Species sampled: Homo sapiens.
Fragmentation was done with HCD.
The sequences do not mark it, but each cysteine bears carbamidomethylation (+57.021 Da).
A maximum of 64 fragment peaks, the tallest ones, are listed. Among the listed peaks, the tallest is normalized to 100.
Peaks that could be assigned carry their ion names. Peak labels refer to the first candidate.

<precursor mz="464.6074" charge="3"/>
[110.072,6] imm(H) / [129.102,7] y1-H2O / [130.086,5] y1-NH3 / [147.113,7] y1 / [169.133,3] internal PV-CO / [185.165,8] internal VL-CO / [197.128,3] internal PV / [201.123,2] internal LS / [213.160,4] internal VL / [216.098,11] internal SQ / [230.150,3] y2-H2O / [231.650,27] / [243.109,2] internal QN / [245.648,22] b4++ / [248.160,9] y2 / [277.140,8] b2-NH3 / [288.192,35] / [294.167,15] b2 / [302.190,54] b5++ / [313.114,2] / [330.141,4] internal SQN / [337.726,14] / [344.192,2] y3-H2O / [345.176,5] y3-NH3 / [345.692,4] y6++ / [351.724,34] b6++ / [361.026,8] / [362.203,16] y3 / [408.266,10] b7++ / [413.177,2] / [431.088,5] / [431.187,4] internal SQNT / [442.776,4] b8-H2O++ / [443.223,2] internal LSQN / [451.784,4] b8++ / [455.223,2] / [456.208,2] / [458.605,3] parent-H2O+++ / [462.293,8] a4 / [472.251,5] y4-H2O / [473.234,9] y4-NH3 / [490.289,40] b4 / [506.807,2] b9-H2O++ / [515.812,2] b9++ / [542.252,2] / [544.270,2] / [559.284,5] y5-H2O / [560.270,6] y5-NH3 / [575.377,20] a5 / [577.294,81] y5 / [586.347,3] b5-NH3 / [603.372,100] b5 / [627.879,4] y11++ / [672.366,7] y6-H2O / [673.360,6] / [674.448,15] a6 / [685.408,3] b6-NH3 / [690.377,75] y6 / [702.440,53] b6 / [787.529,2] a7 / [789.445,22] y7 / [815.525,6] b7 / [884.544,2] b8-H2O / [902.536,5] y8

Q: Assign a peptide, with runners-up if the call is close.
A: HRPVLVLSQNTK - 0.99

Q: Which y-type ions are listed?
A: y1, y2, y3, y5, y6, y7, y8 and y11.